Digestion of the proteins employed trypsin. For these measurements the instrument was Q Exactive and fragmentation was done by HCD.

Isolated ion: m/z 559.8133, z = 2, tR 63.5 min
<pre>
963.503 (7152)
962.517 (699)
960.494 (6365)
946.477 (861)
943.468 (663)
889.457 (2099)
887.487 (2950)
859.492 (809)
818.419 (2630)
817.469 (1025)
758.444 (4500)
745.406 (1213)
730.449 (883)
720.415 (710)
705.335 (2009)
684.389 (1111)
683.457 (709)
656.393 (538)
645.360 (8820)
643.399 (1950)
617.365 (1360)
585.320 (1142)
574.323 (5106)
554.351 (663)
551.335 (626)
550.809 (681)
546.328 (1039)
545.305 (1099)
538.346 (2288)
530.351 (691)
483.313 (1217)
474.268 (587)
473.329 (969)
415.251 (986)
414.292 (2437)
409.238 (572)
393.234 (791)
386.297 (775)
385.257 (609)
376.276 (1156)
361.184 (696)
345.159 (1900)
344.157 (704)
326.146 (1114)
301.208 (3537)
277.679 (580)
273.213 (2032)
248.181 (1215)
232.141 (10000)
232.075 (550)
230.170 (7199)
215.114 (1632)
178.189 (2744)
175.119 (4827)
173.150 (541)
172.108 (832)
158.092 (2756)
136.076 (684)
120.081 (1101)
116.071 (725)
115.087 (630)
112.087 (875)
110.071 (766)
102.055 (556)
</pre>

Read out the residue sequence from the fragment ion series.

The precursor ion (m/z 559.8133, charge 2+) has a neutral mass of 1117.612 Da.

y-ion series, C-terminus onward, starting at 19.018 (water plus a proton):
y1 175.119: +156.101 = R
y2 232.141: +57.022 = G
y3 361.184: +129.043 = E
y4 474.268: +113.084 = L/I
y5 545.305: +71.037 = A
y6 705.335: +160.030 = C(+57.02)
y7 818.419: +113.084 = L/I
Last y -> MH+ (whole peptide): 300.20 = A with the terminal +229.16

b fragments, read from the N-terminus, starting with one proton (1.007):
b1 301.208: +300.201 = A with the terminal +229.16
b2 414.292: +113.084 = L/I
b3 574.323: +160.031 = C(+57.02)
b4 645.360: +71.037 = A
b5 758.444: +113.084 = L/I
b6 887.487: +129.043 = E
Remaining mass between the last b ion and MH+ - H2O: 213.12 = a gap that could be G + R, or N + V

It matches (+229.16)-ALC(+57.02)ALEGR, which is 1117.612 Da by calculation. Caveat: nothing in these steps tells L from I.

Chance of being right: 99%
Peak labels: 102.055 Imm-E, 112.087 Imm-R-NH3, 158.092 y1-NH3, 175.119 y1, 215.114 y2-NH3, 230.170 tag ion, 232.075 int. C(+57.02)A, 232.141 y2, 273.213 a1, 301.208 b1, 344.157 y3-NH3, 345.159 int. LC(+57.02)A, 361.184 y3, 386.297 a2, 414.292 b2, 474.268 y4, 545.305 y5, 546.328 a3, 550.809 p-H2O^2, 574.323 b3, 617.365 a4, 645.360 b4, 705.335 y6, 730.449 a5, 758.444 b5, 818.419 y7, 859.492 a6, 887.487 b6